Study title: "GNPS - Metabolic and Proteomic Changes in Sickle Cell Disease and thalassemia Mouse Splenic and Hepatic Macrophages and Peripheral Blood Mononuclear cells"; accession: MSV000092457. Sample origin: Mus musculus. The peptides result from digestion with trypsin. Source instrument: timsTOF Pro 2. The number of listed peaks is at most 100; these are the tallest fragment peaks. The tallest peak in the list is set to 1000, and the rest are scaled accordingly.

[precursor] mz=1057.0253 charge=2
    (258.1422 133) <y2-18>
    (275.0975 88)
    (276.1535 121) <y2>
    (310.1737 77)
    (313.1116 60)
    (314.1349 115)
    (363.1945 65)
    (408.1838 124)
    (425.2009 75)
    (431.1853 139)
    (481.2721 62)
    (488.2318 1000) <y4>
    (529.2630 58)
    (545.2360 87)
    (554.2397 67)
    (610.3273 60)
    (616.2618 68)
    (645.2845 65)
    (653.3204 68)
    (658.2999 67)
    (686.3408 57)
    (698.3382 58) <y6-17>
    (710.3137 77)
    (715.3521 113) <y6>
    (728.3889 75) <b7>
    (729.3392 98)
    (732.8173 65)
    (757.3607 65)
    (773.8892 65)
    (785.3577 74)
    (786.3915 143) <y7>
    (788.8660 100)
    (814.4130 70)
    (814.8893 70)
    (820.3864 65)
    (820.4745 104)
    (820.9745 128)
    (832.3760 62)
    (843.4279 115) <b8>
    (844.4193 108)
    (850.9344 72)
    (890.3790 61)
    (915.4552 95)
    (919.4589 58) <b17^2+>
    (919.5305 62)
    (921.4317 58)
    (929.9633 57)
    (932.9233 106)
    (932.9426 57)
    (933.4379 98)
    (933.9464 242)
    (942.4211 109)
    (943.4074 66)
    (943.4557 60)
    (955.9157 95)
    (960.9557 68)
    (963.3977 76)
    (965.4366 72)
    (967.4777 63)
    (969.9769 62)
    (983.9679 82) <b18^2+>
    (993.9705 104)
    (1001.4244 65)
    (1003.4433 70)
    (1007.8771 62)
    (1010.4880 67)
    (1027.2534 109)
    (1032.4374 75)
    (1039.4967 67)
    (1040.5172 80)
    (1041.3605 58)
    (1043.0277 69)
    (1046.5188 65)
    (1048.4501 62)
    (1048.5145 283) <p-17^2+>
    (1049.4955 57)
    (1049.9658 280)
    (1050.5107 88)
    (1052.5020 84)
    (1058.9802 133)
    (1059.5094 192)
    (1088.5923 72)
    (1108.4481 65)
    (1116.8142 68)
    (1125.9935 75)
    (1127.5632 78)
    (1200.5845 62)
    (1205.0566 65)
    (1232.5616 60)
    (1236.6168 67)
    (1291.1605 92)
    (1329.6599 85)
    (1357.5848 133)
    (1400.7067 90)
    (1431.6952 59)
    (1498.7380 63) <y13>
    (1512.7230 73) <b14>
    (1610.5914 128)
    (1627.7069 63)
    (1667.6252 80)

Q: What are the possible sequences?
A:
1. KAGTQELDDQIQANLPDEK (confidence 99%)

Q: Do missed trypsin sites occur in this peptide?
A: 1 missed, following K1.

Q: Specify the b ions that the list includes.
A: b7, b8, b14, b17 and b18.